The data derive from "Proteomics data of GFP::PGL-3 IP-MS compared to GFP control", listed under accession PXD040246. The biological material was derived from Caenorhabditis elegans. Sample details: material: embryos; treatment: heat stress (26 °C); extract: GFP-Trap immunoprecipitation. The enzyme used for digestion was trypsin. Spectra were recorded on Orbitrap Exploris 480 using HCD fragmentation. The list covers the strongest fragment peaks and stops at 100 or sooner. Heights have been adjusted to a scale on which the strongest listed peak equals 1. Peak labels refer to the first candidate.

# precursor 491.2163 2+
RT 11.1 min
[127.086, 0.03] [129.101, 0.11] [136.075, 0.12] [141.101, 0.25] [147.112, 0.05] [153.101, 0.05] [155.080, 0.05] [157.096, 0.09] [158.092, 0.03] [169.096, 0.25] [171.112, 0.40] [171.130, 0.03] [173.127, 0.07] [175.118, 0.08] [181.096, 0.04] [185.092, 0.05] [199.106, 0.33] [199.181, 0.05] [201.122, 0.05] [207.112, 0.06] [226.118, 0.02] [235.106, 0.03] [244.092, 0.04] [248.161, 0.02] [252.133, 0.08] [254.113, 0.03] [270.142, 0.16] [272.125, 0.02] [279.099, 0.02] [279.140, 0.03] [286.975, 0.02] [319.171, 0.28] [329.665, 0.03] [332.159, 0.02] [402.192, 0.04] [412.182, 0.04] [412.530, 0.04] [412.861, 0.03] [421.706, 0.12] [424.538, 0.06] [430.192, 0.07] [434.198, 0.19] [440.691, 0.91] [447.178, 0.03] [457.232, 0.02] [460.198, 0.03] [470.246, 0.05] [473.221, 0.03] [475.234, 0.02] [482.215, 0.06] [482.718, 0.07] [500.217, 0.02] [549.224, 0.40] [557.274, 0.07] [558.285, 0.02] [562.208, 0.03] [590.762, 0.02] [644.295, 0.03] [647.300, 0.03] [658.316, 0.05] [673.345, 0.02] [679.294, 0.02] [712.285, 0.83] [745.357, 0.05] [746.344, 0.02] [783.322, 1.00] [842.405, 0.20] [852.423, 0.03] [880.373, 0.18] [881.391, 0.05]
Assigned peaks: 175.118 [y1], 319.171 [y3], 434.198 [y4], 549.224 [y5], 712.285 [y6], 783.322 [y7], 880.373 [y8], 440.691 [y8^2+], 199.106 [b2], 270.142 [b3], 158.092 [y1-NH3], 181.096 [b2-H2O], 252.133 [b3-H2O], 171.112 [a2], 141.101 [PA-CO internal], 169.096 [PA internal], 207.112 [AY-CO internal], 235.106 [AY internal], 332.159 [PAY internal], 562.208 [PAYDD internal], 136.075 [imm. Y]
Possible identities:
  TPAYDDSGR [99%]
PTMs: none; Chemical formula: C40H60N12O17; Error: -1.9 ppm; Matched intensity: 72%; Bonds covered: 7 of 8; Protein match: Transcription elongation factor SPT5 (spt-5, Q21338); Location: 910-918; Organism: Caenorhabditis elegans; Precursor neutral mass: 980.418 Da